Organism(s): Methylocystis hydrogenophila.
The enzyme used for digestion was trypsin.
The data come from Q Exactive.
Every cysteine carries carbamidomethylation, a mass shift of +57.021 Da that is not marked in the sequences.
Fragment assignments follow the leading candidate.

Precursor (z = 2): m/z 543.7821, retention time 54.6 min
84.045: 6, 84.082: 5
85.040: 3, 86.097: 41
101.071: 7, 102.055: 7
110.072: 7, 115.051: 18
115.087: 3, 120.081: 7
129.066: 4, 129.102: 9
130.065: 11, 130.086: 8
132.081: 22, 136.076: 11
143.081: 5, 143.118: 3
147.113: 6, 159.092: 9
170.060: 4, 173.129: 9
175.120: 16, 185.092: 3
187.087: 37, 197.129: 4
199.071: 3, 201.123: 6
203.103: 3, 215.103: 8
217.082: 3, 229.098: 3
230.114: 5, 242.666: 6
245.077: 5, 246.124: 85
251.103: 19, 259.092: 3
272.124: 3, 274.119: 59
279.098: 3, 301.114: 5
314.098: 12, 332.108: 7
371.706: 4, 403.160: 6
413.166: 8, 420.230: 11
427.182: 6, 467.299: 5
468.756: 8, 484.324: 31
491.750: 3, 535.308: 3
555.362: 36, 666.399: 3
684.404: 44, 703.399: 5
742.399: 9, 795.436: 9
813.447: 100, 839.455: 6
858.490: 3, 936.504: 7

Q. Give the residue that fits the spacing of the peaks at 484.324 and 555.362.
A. Between the peaks lies a gap of 71.038, matching alanine (A), for which the residue mass is 71.037.

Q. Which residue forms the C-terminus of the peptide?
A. Arginine, written R.

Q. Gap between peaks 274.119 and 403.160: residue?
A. The gap amounts to 129.041; the matching residue is glutamate (E) at residue mass 129.043.

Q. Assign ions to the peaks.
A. [(175.120, "y(1)"), (484.324, "y(4)"), (242.666, "y(4)^2"), (555.362, "y(5)"), (684.404, "y(6)"), (813.447, "y(7)"), (274.119, "b(2)"), (403.160, "b(3)"), (467.299, "y(4)-17"), (666.399, "y(6)-18"), (795.436, "y(7)-18"), (491.750, "y(8)-17^2"), (246.124, "a(2)"), (197.129, "PV internal"), (259.092, "EE internal"), (427.182, "EEAP internal"), (84.045, "E-18 immonium"), (86.097, "L/I immonium"), (102.055, "E immonium"), (159.092, "W immonium")]

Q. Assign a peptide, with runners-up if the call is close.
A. SWEEAPVIR [0.99]